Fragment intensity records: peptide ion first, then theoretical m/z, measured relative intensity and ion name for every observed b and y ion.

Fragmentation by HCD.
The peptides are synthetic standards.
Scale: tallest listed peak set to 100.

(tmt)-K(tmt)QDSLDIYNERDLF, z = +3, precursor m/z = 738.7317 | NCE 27
{166.086, 3} (y1)
{279.170, 2} (y2)
{294.218, 5} (b1²⁺)
{358.247, 6} (b2²⁺)
{415.760, 100} (b3²⁺)
{459.276, 14} (b4²⁺)
{515.818, 13} (b5²⁺)
{550.298, 9} (y4)
{573.332, 96} (b6²⁺)
{629.874, 24} (b7²⁺)
{679.341, 3} (y5)
{711.406, 14} (b8²⁺)
{768.427, 11} (b9²⁺)
{793.384, 6} (y6)
{830.514, 2} (b3)
{832.948, 10} (b10²⁺)
{956.447, 9} (y7)
{1069.531, 22} (y8)
{1184.558, 5} (y9)
{1297.642, 2} (y10)
{1384.674, 17} (y11)

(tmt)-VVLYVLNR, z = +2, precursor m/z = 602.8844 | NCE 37
{175.119, 70} (y1)
{289.162, 8} (y2)
{329.239, 68} (b1)
{402.246, 8} (y3)
{428.307, 46} (b2)
{501.314, 10} (y4)
{541.391, 65} (b3)
{664.378, 21} (y5)
{704.454, 100} (b4)
{777.462, 37} (y6)
{803.523, 84} (b5)
{876.530, 83} (y7)
{916.607, 23} (b6)

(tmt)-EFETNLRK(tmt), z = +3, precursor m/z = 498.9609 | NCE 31
{266.692, 2} (y2²⁺)
{323.234, 8} (y3²⁺)
{359.213, 13} (b1)
{376.276, 59} (y1)
{380.256, 3} (y4²⁺)
{430.779, 100} (y5²⁺)
{495.301, 3} (y6²⁺)
{506.281, 20} (b2)
{560.303, 13} (b7²⁺)
{568.835, 34} (y7²⁺)
{635.324, 72} (b3)
{736.371, 19} (b4)
{850.414, 24} (b5)
{963.498, 7} (b6)

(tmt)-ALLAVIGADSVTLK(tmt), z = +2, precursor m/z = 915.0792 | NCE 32
{301.207, 31} (b1)
{376.276, 43} (y1)
{414.291, 52} (b2)
{489.360, 19} (y2)
{527.375, 66} (b3)
{590.407, 34} (y3)
{598.413, 87} (b4)
{689.476, 7} (y4)
{697.481, 100} (b5)
{776.508, 42} (y5)
{810.565, 64} (b6)
{867.586, 20} (b7)
{891.535, 19} (y6)
{938.624, 13} (b8)
{962.572, 17} (y7)
{1019.593, 83} (y8)
{1053.651, 21} (b9)
{1132.677, 59} (y9)
{1140.683, 6} (b10)
{1231.746, 30} (y10)
{1239.751, 5} (b11)
{1302.783, 32} (y11)
{1340.799, 6} (b12)
{1415.867, 16} (y12)
{1453.883, 3} (b13)
{1528.951, 9} (y13)

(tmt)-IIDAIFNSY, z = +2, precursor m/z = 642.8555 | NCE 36
{182.081, 12} (y1)
{269.113, 12} (y2)
{343.254, 13} (b1)
{456.338, 7} (b2)
{571.365, 68} (b3)
{642.402, 100} (b4)
{755.486, 79} (b5)
{902.555, 19} (b6)
{1016.598, 6} (b7)

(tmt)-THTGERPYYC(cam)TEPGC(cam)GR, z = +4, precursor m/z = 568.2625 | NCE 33
{175.119, 3} (y1)
{232.140, 3} (y2)
{234.642, 3} (b2²⁺)
{273.626, 32} (y5²⁺)
{285.166, 2} (b3²⁺)
{331.218, 1} (b1)
{391.207, 2} (b8³⁺)
{392.171, 3} (y3)
{445.561, 5} (b9³⁺)
{449.193, 14} (y4)
{456.248, 2} (b6²⁺)
{468.277, 6} (b2)
{498.905, 7} (b10³⁺)
{532.587, 1} (b11³⁺)
{546.245, 100} (y5)
{586.307, 14} (b8²⁺)
{667.838, 23} (b9²⁺)
{675.288, 7} (y6)
{747.854, 18} (b10²⁺)
{758.327, 1} (y12²⁺)
{776.336, 10} (y7)
{798.377, 16} (b11²⁺)
{851.359, 5} (y14²⁺)
{862.899, 17} (b12²⁺)
{901.883, 4} (y15²⁺)

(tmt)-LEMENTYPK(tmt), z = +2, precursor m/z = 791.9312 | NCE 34
{343.254, 21} (b1)
{376.276, 13} (y1)
{472.297, 30} (b2)
{473.328, 100} (y2)
{603.337, 10} (b3)
{636.392, 13} (y3)
{732.380, 14} (b4)
{737.440, 7} (y4)
{846.423, 13} (b5)
{851.482, 7} (y5)
{947.471, 15} (b6)
{980.525, 3} (y6)
{1110.534, 13} (b7)
{1111.566, 8} (y7)
{1240.608, 4} (y8)

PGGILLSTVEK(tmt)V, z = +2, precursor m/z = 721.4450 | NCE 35
{155.081, 12} (b2)
{212.103, 70} (b3)
{325.187, 100} (b4)
{438.271, 58} (b5)
{475.344, 32} (y2)
{551.355, 14} (b6)
{604.387, 39} (y3)
{638.387, 3} (b7)
{662.906, 7} (b11²⁺)
{703.455, 26} (y4)
{804.503, 35} (y5)
{891.535, 94} (y6)
{1004.619, 54} (y7)
{1117.703, 30} (y8)
{1230.787, 1} (y9)
{1344.830, 3} (y11)

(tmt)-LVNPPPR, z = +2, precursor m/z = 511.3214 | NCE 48
{175.119, 26} (y1)
{272.172, 11} (y2)
{343.254, 58} (b1)
{369.224, 14} (y3)
{442.323, 49} (b2)
{466.277, 45} (y4)
{556.366, 100} (b3)
{580.320, 7} (y5)
{653.418, 3} (b4)
{679.389, 6} (y6)

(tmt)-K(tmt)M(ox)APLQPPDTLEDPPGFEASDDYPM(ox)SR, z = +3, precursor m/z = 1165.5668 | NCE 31
{175.119, 2} (y1)
{262.151, 1} (y2)
{403.254, 5} (b3²⁺)
{451.780, 1} (b4²⁺)
{506.239, 12} (y4)
{508.322, 12} (b5²⁺)
{572.352, 86} (b6²⁺)
{587.428, 4} (b1)
{620.878, 7} (b7²⁺)
{669.302, 27} (y5)
{726.918, 21} (b9²⁺)
{734.464, 3} (b2)
{744.309, 8} (y13²⁺)
{777.442, 15} (b10²⁺)
{784.329, 11} (y6)
{792.835, 89} (y14²⁺)
{805.501, 9} (b3)
{833.984, 13} (b11²⁺)
{850.349, 3} (y15²⁺)
{898.505, 18} (b12²⁺)
{956.018, 96} (b13²⁺)
{986.388, 6} (y8)
{1004.545, 8} (b14²⁺)
{1015.637, 13} (b5)
{1057.426, 8} (y9)
{1079.449, 2} (y19²⁺)
{1143.696, 100} (b6)
{1155.116, 1} (b17²⁺)
{1176.502, 40} (y21²⁺)
{1186.468, 7} (y10)
{1219.638, 1} (b18²⁺)
{1333.536, 3} (y11)
{1390.558, 7} (y12)
{1413.699, 2} (b22²⁺)
{1452.828, 2} (b9)
{1487.611, 14} (y13)
{1584.663, 52} (y14)
{1666.960, 1} (b11)
{1699.690, 3} (y15)
{1796.003, 2} (b12)
{1828.733, 1} (y16)
{1911.030, 7} (b13)

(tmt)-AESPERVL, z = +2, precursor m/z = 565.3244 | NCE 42
{132.102, 14} (y1)
{231.170, 13} (y2)
{301.207, 21} (b1)
{387.271, 37} (y3)
{430.250, 46} (b2)
{450.243, 50} (b6²⁺)
{517.282, 100} (b3)
{613.367, 17} (y5)
{700.399, 39} (y6)
{743.377, 31} (b5)
{829.441, 12} (y7)

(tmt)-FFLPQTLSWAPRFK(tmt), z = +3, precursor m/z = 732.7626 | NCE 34
{376.276, 9} (y1)
{377.239, 25} (b1)
{388.753, 8} (y4²⁺)
{424.271, 3} (y5²⁺)
{517.311, 2} (y6²⁺)
{523.344, 5} (y2)
{524.307, 25} (b2)
{560.827, 4} (y7²⁺)
{617.369, 2} (y8²⁺)
{637.391, 50} (b3)
{667.893, 4} (y9²⁺)
{776.498, 9} (y4)
{780.448, 100} (y11²⁺)
{836.990, 20} (y12²⁺)
{837.472, 18} (b12²⁺)
{847.535, 5} (y5)
{862.502, 5} (b5)
{910.525, 25} (y13²⁺)
{911.006, 23} (b13²⁺)
{963.550, 5} (b6)
{1033.615, 2} (y6)
{1076.634, 2} (b7)
{1120.646, 4} (y7)
{1163.666, 4} (b8)
{1559.890, 3} (y11)